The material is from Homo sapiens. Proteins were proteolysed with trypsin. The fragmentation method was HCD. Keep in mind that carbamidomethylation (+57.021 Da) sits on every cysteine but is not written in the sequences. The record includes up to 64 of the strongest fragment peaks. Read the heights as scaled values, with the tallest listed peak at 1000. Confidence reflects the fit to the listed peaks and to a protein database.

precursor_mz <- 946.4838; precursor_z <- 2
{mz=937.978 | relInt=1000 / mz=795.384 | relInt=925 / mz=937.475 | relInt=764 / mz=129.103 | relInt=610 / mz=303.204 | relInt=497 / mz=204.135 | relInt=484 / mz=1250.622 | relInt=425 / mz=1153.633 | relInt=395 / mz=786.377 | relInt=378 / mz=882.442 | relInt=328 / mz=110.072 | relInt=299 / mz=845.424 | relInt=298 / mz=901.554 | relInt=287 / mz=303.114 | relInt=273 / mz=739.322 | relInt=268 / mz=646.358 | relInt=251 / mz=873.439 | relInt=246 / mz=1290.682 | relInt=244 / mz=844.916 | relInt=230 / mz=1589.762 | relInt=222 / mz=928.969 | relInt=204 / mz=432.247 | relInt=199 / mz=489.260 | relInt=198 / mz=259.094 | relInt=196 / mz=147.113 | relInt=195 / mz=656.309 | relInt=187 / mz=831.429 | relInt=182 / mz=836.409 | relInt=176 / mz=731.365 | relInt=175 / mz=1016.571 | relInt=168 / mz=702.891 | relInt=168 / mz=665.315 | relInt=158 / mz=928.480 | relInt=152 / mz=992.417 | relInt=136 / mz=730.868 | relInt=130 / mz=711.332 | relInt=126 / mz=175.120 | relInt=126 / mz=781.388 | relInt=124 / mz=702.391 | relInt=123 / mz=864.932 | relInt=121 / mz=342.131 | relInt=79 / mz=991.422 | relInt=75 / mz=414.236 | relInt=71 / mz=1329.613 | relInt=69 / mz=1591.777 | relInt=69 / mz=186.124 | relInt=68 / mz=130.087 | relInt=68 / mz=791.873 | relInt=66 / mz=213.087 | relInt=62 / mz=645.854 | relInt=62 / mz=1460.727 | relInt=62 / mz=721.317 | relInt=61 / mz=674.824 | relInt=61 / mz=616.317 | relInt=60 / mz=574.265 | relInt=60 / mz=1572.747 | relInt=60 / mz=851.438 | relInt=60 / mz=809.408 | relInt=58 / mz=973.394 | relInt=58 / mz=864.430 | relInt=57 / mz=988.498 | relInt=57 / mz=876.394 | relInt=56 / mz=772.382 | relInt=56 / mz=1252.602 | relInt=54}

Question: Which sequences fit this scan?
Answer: ETEELHHDRVTLEVGK
Conf.: 0.99

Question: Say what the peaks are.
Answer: 110.072: imm(H), 129.103: y1-H2O, 130.087: y1-NH3, 147.113: y1, 186.124: y2-H2O, 204.135: y2, 213.087: b2-H2O, 259.094: internal-EE, 303.204: y3, 342.131: b3-H2O, 414.236: y4-H2O, 432.247: y4, 574.265: b9++, 645.854: y11++, 665.315: b11-H2O++, 702.391: y12++, 702.891: y12++ iso1, 711.332: a6, 721.317: b6-H2O, 730.868: b12++, 731.365: b12++ iso1, 739.322: b6, 786.377: b13-H2O++, 795.384: b13++, 831.429: y14++, 836.409: b14-NH3++, 844.916: b14++, 845.424: b14++ iso1, 864.430: b15-H2O++, 873.439: b15++, 876.394: b7, 901.554: y8, 937.475: p-H2O++, 937.978: p-NH3++, 973.394: b8-H2O, 991.422: b8, 1016.571: y9, 1153.633: y10, 1290.682: y11, 1329.613: b11-H2O, 1460.727: b12, 1572.747: b13-NH3, 1589.762: b13

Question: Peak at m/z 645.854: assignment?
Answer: Peak m/z 645.854 -> y11++: the last 11 residues (HHDRVTLEVGK), charge 2+.

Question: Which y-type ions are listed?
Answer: y1, y2, y3, y4, y8, y9, y10, y11, y12 and y14.